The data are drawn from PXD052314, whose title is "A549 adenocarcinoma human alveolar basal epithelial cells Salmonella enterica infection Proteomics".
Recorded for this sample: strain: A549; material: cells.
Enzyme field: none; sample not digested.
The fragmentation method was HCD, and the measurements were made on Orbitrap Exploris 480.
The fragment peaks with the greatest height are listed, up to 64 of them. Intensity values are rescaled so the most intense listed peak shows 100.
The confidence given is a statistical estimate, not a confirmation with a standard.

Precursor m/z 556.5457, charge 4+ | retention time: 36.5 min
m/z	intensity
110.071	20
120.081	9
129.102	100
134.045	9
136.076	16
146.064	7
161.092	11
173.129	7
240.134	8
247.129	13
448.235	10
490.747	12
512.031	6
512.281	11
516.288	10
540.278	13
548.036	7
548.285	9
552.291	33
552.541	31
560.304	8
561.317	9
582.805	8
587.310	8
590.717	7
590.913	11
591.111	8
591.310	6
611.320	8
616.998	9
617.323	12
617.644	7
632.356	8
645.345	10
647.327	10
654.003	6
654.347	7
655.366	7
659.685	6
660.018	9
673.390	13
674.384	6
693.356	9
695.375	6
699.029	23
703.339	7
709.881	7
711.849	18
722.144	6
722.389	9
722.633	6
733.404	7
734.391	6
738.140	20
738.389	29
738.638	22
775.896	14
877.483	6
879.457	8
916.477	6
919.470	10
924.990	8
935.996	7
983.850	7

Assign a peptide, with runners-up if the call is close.
KGSLSSLKEEGGLYRDKQLD
Estimated probability: 99%

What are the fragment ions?
parent-NH3++++ (552.29); parent-NH3++++ iso1 (552.54); y19+++ (699.03); y12++ (711.85); immonium Y (136.08); y13++ (775.90); y2 (247.13); b7 (673.39); y11++ (647.33); y16++ (919.47); b17+++ (617.00); y1 (134.05); b18+++ iso1 (660.02); int. LYRD (548.29); y10++ (582.81); b17++ (924.99); b6 (560.30); b12++ (587.31); y12-NH3++ (703.34); b17-NH3++ (916.48); b18+++ (659.69)
Likely also present: AM[Oxidation]KAVENSSTAIGIRC/3 at m/z 556.28, with y4 (448.24); y5 (561.32); y6 (632.36); y7 (733.40)